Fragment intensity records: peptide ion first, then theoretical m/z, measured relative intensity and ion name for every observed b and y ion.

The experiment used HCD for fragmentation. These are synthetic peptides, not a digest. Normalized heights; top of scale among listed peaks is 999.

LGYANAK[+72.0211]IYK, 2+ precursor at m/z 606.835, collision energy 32
147.1128 999 y1
171.1128 433 b2
310.1761 894 y2
334.1761 310 b3
404.7318 17 y6^2
405.2133 36 b4
423.2602 349 y3
440.2504 43 y7^2
519.2562 116 b5
521.7820 232 y8^2
623.3763 256 y4
694.4134 435 y5
790.4094 98 b7
808.4564 844 y6
879.4935 824 y7
903.4935 9 b8
1042.5568 340 y8
1066.5568 10 b9
1099.5782 768 y9

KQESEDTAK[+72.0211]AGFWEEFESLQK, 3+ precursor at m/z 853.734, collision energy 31
147.1128 765 y1
238.1474 94 y4^2
257.1608 330 b2
275.1714 215 y2
376.2029 68 y6^2
386.2034 101 b3
388.2554 166 y3
445.1985 41 b8^2
475.2875 623 y4
609.2858 227 b11^2
700.3301 140 y11^2
751.3985 808 y6
818.3527 261 b7
840.3810 129 b14^2
871.4252 39 y14^2
880.4411 514 y7
889.3898 999 b8
1009.4836 719 y8
1089.5059 239 b9
1195.5630 603 y9
1217.5645 384 b11
1342.6313 103 y10
1364.6328 23 b12
1470.6899 115 y12
1550.7122 33 b13

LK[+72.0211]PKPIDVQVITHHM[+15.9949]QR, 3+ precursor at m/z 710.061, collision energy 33
175.1190 511 y1
270.1812 55 b4^2
294.1396 39 y4^2
303.1775 53 y2
314.2074 486 b2
362.6690 50 y5^2
413.1928 60 y6^2
469.7349 67 y7^2
519.2691 48 y8^2
546.3266 82 b9^2
587.2719 220 y4
632.8326 108 y10^2
690.3461 90 y11^2
724.3307 196 y5
795.4145 999 y13^2
825.3784 319 y6
859.4620 101 y14^2
864.5189 53 b7
907.9883 521 y15^2
938.4625 226 y7
1037.5309 125 y8
1091.6459 60 b9
1165.5895 132 y9
1264.6580 68 y10
1589.8217 64 y13

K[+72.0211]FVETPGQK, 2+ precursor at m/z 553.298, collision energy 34
147.1128 181 y1
275.1714 66 y2
330.1716 23 y6^2
332.1928 62 y3
348.1918 334 b2
429.2456 999 y4
447.2602 177 b3
530.2933 311 y5
576.3028 41 b4
659.3359 352 y6
677.3505 24 b5
758.4043 813 y7
905.4727 406 y8

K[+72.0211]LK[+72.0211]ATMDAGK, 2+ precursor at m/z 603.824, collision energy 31
147.1128 135 y1
204.1343 255 y2
261.1230 1 y5^2
275.1714 403 y3
314.2074 343 b2
343.7078 2 b5^2
390.1983 135 y4
447.2235 113 y8^2
466.7415 9 b7^2
503.7655 55 y9^2
514.3235 517 b3
521.2388 133 y5
585.3607 92 b4
622.2865 317 y6
686.4083 29 b5
693.3236 713 y7
817.4488 4 b6
893.4397 999 y8
932.4758 23 b7
1003.5129 10 b8
1006.5237 286 y9

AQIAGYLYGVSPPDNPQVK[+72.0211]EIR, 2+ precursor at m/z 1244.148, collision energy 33
175.1190 135 y1
200.1030 239 b2
288.2030 91 y2
313.1870 128 b3
384.2242 39 b4
417.2456 61 y3
441.2456 40 b5
604.3090 150 b6
617.3617 113 y4
682.8621 121 y11^2
716.4301 49 y5
717.3930 54 b7
844.4887 10 y6
880.4564 25 b8
937.4778 31 b9
941.5414 249 y7
1036.5463 19 b10
1055.5844 481 y8
1123.5782 13 b11
1170.6113 65 y9
1208.6290 11 y21^2
1267.6641 121 y10
1364.7168 999 y11
1451.7489 765 y12
1550.8173 114 y13
1607.8387 414 y14
1770.9021 196 y15
1771.8650 195 b17
1883.9862 71 y16

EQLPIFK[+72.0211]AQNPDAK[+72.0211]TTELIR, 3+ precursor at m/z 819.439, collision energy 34
175.1190 737 y1
258.1085 540 b2
288.2030 155 y2
371.1925 99 b3
401.2871 77 y3
530.3297 141 y4
608.3326 129 y10^2
631.3774 208 y5
728.3978 103 b6
732.4250 570 y6
928.5139 85 b7
932.5411 293 y7
1003.5782 364 y8
1118.6052 145 y9
1215.6580 999 y10
1329.7009 203 y11
1457.7594 82 y12
1528.7965 94 y13

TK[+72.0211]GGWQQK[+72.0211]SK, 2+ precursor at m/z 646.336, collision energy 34
147.1128 109 y1
234.1448 115 y2
302.1711 248 b2
359.1925 65 b3
434.2609 174 y3
562.3195 83 y4
595.8118 41 y9^2
690.3781 71 y5
876.4574 88 y6
933.4789 168 y7
990.5003 999 y8

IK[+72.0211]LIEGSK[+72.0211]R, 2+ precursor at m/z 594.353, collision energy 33
175.1190 96 y1
314.2074 485 b2
375.2350 11 y2
427.2915 186 b3
462.2671 15 y3
519.2885 223 y4
537.8113 29 y8^2
540.3755 13 b4
648.3311 324 y5
761.4152 489 y6
813.4716 3 b7
874.4993 999 y7
1074.6154 120 y8

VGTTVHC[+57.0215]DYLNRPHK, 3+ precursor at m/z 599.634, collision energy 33
147.1128 322 y1
157.0972 221 b2
359.1925 157 b4
595.3198 146 b6
601.7904 215 y9^2
651.3685 413 y5
670.3198 921 y10^2
719.8541 315 y11^2
770.3779 497 y12^2
820.9017 202 y13^2
825.8939 137 b14^2
849.4125 999 y14^2
927.5159 233 y7
1042.5428 166 y8
1202.5735 442 y9

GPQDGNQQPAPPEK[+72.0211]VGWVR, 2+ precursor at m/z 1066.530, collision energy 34
175.1190 194 y1
517.2881 202 y4
816.4727 148 y6
825.3486 88 b8
1042.5680 127 y8
1139.6207 781 y9
1307.7107 999 y11
1435.7692 129 y12

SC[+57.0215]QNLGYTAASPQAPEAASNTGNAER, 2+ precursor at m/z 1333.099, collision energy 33
175.1190 229 y1
248.0699 163 b2
376.1285 196 b3
490.1714 195 b4
647.3107 192 y6
848.3857 150 y8
990.4599 380 y10
1216.5553 841 y12
1287.5924 202 y13
1512.7037 999 y15
1599.7357 309 y16
1670.7728 314 y17